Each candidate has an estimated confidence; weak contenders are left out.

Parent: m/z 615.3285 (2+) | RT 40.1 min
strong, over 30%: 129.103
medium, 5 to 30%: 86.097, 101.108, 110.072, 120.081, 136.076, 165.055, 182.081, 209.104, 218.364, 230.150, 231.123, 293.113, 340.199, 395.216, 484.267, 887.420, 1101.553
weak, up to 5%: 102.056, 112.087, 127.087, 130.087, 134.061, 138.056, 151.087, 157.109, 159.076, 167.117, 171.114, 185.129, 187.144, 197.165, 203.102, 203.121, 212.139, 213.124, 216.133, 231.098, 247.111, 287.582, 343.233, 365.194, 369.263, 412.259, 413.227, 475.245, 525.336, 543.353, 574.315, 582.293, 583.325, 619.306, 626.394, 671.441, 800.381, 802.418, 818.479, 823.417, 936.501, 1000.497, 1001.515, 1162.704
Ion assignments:
ion	m/z
y1 +Y	182.081
y6	800.381
y7 +S	887.420
y8 +I	1000.497
y9 +T	1101.553
b2 +KT	230.150
b3 +I	343.233
b6 +SKL	671.441
b7 +M(ox)	818.479
y2-18	293.113
y7-64	823.417
y8-64	936.501
b2-18	212.139
b2-17	213.124
b4-18	412.259
a1	101.108
p-64^2	583.325
immonium L/I	86.097
immonium E	102.056
immonium Y	136.076
Potential peptides:
  KTISKLM(ox)TEY 0.98
Formula: C54H92N12O18S | Calculated mass: 1228.6373 Da | Matched intensity: 34% | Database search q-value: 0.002 | From protein: Brefeldin A-inhibited guanine nucleotide-exchange protein 3 (ARFGEF3, Q5TH69) | Residues whose order the peaks leave open: K5-L6, T8-E9

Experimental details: The sample originates from Homo sapiens. The sample: extract: MHC class I immunoprecipitated peptides. Protease digestion: not performed. The spectra were recorded on orbitrap.